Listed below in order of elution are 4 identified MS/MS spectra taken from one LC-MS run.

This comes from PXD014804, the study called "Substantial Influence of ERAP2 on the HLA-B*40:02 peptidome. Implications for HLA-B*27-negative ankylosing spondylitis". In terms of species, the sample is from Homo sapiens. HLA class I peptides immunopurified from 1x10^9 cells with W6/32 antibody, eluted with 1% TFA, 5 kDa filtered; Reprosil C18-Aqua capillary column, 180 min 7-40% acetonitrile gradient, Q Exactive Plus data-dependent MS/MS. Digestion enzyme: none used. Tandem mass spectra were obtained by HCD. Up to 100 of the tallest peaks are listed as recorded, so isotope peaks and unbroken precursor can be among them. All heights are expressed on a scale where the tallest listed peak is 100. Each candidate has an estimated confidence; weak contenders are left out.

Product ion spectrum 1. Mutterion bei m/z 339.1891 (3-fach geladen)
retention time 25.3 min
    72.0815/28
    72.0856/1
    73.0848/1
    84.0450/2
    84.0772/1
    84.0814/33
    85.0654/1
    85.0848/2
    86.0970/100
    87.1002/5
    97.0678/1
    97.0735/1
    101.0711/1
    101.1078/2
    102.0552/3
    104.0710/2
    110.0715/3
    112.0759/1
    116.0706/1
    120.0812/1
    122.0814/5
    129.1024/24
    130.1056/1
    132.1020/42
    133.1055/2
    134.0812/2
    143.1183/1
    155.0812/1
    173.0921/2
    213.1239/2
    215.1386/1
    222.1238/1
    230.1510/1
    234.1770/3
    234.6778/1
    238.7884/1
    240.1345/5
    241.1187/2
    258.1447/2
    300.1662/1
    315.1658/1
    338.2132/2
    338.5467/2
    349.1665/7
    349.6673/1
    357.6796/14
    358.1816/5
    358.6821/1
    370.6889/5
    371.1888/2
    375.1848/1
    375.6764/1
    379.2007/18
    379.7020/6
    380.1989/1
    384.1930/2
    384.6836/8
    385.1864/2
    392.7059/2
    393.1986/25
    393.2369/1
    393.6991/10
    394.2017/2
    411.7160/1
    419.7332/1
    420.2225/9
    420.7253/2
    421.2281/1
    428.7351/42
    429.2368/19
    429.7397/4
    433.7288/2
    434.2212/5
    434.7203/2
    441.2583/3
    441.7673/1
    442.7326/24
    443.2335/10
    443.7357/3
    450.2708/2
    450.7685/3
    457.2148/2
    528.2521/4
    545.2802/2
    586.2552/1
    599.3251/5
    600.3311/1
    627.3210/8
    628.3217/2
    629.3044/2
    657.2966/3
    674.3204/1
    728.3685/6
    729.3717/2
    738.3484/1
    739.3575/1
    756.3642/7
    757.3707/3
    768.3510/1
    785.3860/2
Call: KEGENRAVI
Confidence: 99%
Explained intensity: 61% | Protein match: Actin-related protein 2/3 complex subunit 2 (ARPC2, O15144)
What each peak is: 72.08 -> Imm-V | 73.08 -> Imm-V iso1 | 84.05 -> Imm-E-H2O | 84.08 -> Imm-K-NH3 | 85.08 -> Imm-K-NH3 iso1 | 86.10 -> Imm-L/I | 87.10 -> Imm-L/I iso1 | 101.11 -> a1 | 102.06 -> Imm-E | 132.10 -> y1 | 133.11 -> y1 iso1 | 230.15 -> a2 | 240.13 -> b2-H2O | 241.12 -> b2-NH3 | 258.14 -> b2 | 315.17 -> b3 | 349.17 -> b6-NH3++ | 349.67 -> b6-NH3++ iso1 | 357.68 -> b6++ | 358.18 -> b6++ iso1 | 358.68 -> b6++ iso2 | 384.19 -> b7-H2O++ | 384.68 -> b7-NH3++ | 385.19 -> b7-NH3++ iso1 | 393.20 -> b7++ | 393.70 -> b7++ iso1 | 394.20 -> b7++ iso2 | 433.73 -> b8-H2O++ | 434.22 -> b8-NH3++ | 434.72 -> b8-NH3++ iso1 | 441.26 -> NRAV internal | 442.73 -> b8++ | 443.23 -> b8++ iso1 | 443.74 -> b8++ iso2 | 457.21 -> GENR internal | 785.39 -> b7

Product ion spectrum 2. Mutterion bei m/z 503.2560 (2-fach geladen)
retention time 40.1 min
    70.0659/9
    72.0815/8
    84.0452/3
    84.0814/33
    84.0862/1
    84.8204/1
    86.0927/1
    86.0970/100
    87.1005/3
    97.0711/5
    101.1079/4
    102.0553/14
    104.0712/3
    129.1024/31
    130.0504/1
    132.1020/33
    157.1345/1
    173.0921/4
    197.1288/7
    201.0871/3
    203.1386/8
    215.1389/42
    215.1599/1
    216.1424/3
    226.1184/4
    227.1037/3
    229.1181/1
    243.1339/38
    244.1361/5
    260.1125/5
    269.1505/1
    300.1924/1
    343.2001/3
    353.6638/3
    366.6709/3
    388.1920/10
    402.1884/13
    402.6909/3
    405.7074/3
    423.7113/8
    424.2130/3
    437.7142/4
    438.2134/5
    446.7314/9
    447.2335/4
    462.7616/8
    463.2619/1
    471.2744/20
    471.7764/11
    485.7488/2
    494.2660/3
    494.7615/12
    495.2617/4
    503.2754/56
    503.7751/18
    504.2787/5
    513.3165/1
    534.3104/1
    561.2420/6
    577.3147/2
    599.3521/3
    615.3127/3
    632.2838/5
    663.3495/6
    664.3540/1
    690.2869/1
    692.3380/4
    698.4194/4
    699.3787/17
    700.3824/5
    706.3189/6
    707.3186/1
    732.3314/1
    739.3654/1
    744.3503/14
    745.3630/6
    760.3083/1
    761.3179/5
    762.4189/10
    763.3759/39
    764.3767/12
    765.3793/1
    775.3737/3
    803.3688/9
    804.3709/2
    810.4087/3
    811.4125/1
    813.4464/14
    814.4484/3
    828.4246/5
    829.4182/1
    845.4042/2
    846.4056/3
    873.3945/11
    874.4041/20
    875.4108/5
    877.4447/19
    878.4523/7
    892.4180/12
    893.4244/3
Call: LEADRM[+15.9949]AAL
Confidence: 99%
Explained intensity: 49% | Protein match: Ezrin (EZR, P15311)
What each peak is: 84.05 -> Imm-E-H2O | 86.10 -> Imm-L/I | 87.10 -> Imm-L/I iso1 | 102.06 -> Imm-E | 132.10 -> y1 | 173.09 -> EA-CO internal | 201.09 -> EA internal | 203.14 -> y2 | 215.14 -> a2 | 216.14 -> a2 iso1 | 243.13 -> b2 | 244.14 -> b2 iso1 | 366.67 -> b6++ | 402.19 -> b7++ | 402.69 -> b7++ iso1 | 513.32 -> y5-CH4SO | 577.31 -> y5 | 692.34 -> y6 | 699.38 -> y7-CH4SO | 700.38 -> y7-CH4SO iso1 | 732.33 -> b6 | 745.36 -> y7-H2O | 763.38 -> y7 | 764.38 -> y7 iso1 | 765.38 -> y7 iso2 | 775.37 -> a7 | 803.37 -> b7 | 804.37 -> b7 iso1 | 810.41 -> b8-CH4SO | 811.41 -> b8-CH4SO iso1 | 828.42 -> y8-CH4SO | 874.40 -> b8 | 875.41 -> b8 iso1 | 892.42 -> y8 | 893.42 -> y8 iso1

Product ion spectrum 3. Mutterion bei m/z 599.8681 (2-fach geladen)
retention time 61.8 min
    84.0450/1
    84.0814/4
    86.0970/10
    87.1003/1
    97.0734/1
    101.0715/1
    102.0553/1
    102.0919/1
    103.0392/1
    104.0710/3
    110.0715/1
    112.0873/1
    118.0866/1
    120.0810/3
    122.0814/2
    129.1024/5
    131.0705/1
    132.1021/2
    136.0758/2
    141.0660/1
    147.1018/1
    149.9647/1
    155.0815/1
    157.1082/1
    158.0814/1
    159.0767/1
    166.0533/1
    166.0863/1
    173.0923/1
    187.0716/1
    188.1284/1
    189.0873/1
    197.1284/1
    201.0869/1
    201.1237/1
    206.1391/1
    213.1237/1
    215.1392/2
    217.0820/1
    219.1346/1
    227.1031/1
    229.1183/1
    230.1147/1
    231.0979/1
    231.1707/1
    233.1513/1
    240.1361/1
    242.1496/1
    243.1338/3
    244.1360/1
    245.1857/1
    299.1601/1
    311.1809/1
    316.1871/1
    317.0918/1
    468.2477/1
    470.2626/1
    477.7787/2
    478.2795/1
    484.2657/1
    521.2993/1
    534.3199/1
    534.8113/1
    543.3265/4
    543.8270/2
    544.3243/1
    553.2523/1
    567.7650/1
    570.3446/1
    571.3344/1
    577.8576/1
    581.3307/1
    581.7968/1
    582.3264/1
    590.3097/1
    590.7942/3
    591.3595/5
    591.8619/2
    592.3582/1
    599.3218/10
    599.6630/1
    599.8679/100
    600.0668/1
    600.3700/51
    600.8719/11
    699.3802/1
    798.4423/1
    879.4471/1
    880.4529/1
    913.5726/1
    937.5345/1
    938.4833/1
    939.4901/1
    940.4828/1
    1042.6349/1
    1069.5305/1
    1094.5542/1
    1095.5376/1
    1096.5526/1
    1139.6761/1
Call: REIQTAVRLL
Confidence: 99%
Explained intensity: 71%
What each peak is: 84.05 -> Imm-E-H2O | 86.10 -> Imm-L/I | 87.10 -> Imm-L/I iso1 | 101.07 -> Imm-Q | 102.06 -> Imm-E | 112.09 -> Imm-R-NH3 | 132.10 -> y1 | 245.19 -> y2 | 477.78 -> b8++ | 478.28 -> b8++ iso1 | 534.32 -> b9++ | 591.36 -> prec-NH3++ | 591.86 -> prec-NH3++ iso1 | 592.36 -> prec-NH3++ iso2 | 599.87 -> prec++ | 600.37 -> prec++ iso1 | 600.87 -> prec++ iso2 | 699.38 -> b6 | 798.44 -> b7 | 913.57 -> y8 | 937.53 -> b8-NH3 | 1042.63 -> y9

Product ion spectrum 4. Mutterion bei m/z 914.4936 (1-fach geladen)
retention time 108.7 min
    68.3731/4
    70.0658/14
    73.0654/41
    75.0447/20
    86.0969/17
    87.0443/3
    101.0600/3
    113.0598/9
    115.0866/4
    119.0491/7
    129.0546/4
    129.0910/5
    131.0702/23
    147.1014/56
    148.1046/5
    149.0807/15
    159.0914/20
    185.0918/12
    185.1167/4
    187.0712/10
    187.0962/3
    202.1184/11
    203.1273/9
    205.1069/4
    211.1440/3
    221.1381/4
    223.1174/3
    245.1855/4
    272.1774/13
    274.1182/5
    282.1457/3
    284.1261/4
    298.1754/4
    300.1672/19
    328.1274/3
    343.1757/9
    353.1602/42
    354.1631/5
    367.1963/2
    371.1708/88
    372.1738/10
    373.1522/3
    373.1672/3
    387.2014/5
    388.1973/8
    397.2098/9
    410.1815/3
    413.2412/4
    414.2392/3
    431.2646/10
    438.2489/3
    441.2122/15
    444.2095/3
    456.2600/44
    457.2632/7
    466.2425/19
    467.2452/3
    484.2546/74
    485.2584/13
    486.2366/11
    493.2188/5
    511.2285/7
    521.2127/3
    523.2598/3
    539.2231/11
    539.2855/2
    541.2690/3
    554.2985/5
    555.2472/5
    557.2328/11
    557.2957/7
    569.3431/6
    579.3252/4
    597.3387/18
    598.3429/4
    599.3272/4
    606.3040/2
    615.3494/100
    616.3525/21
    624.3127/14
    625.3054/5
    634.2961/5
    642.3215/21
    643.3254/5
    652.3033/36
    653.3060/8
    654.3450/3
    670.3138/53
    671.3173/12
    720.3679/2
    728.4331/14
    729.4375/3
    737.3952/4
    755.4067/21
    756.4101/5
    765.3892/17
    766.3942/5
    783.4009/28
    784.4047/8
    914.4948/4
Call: GELPSWIL
Confidence: 90%
Explained intensity: 56% | Protein match: ATP synthase F(0) complex subunit f, mitochondrial (ATP5MF, P56134)
What each peak is: 70.07 -> Imm-P | 86.10 -> Imm-L/I | 159.09 -> Imm-W | 187.07 -> b2 | 245.19 -> y2 | 298.18 -> LPS internal | 353.16 -> PSW-H2O internal | 354.16 -> PSW-H2O internal iso1 | 371.17 -> PSW internal | 372.17 -> PSW internal iso1 | 387.20 -> SWI internal | 397.21 -> b4 | 431.26 -> y3 | 484.25 -> LPSW internal | 485.26 -> LPSW internal iso1 | 597.34 -> y5-H2O | 598.34 -> y5-H2O iso1 | 615.35 -> y5 | 616.35 -> y5 iso1 | 642.32 -> a6 | 643.33 -> a6 iso1 | 652.30 -> b6-H2O | 653.31 -> b6-H2O iso1 | 670.31 -> b6 | 671.32 -> b6 iso1 | 728.43 -> y6 | 729.44 -> y6 iso1 | 755.41 -> a7 | 756.41 -> a7 iso1 | 765.39 -> b7-H2O | 766.39 -> b7-H2O iso1 | 783.40 -> b7 | 784.40 -> b7 iso1 | 914.49 -> prec